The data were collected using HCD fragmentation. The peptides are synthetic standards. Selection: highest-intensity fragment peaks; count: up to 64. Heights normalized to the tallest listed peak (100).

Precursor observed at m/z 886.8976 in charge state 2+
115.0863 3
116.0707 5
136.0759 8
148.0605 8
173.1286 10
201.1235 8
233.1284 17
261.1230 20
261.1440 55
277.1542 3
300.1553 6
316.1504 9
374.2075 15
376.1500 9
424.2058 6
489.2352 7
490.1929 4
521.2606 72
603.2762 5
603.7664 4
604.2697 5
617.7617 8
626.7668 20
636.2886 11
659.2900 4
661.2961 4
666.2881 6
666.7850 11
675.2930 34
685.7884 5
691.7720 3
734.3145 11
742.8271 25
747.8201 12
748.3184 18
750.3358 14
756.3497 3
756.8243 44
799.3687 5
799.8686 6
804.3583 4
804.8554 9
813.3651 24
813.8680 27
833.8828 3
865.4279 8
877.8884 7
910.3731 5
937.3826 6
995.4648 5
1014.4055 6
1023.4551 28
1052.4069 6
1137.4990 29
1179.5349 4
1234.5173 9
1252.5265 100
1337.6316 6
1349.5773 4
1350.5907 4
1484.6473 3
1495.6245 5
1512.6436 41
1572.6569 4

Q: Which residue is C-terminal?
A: That is glutamate (E).

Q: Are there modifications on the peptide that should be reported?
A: Yes, the following: carbamidomethylation on C7.

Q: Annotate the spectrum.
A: 148.0605 is y1, 261.1440 is y2, 424.2058 is y3, 521.2606 is y4, 636.2886 is y5, 1572.6569 is y12, 201.1235 is b2, 316.1504 is b3, 750.3358 is b6, 910.3731 is b7, 1023.4551 is b8, 1137.4990 is b9, 1252.5265 is b10, 626.7668 is b10 2+, 1349.5773 is b11, 675.2930 is b11 2+, 1512.6436 is b12, 756.8243 is b12 2+, 813.3651 is b13 2+, 1234.5173 is b10-H2O, 617.7617 is b10-H2O 2+, 666.2881 is b11-H2O 2+, 666.7850 is b11-NH3 2+, 1495.6245 is b12-NH3, 747.8201 is b12-H2O 2+, 748.3184 is b12-NH3 2+, 804.3583 is b13-H2O 2+, 804.8554 is b13-NH3 2+, 173.1286 is a2, 995.4648 is a8, 1484.6473 is a12, 877.8884 is precursor-H2O 2+, 233.1284 is internal PY-CO, 261.1230 is internal PY, 277.1542 is internal YL, 374.2075 is internal PYL, 376.1500 is internal DPY, 489.2352 is internal DPYL, 490.1929 is internal NDPY, 136.0759 is imm Y, 813.8680 is b13 2+ 13C, 1350.5907 is b11 13C

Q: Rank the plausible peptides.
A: SLDYDRC[Carbamidomethyl]INDPYLE, probability 0.99

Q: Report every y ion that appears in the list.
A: y1, y2, y3, y4, y5 and y12.